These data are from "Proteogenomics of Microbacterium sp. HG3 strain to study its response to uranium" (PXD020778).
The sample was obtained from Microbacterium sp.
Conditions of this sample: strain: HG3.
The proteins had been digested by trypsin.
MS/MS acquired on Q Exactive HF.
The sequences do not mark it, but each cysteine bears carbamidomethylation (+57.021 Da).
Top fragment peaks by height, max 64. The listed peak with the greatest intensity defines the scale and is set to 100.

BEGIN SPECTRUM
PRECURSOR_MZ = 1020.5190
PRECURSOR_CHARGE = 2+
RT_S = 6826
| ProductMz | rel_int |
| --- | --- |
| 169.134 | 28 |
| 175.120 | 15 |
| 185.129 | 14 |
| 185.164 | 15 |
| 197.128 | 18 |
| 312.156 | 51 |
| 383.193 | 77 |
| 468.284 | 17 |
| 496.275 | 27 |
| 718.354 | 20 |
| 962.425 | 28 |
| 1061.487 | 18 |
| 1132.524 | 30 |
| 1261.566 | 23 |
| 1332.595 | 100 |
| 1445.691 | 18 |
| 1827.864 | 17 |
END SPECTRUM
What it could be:
1. IVPVDAIAEAVEDAAGGSAER (90%)
Formula: C86H142N24O33
Monoisotopic mass: 2039.0171 Da
Mass error: +3.1 ppm
Order not shown by the fragments: I1-V2, P3-A6, E12-D13, A14-E20
Interpreted peaks:
169.134  internal-VP-CO
175.120  y1+
185.129  internal-AI
185.164  a2+
197.128  internal-VP
312.156  internal-PVD
383.193  internal-PVDA
496.275  internal-PVDAI
718.354  y8+
962.425  y10+
1061.487  y11+
1132.524  y12+
1261.566  y13+
1332.595  y14+
1445.691  y15+
1827.864  y19+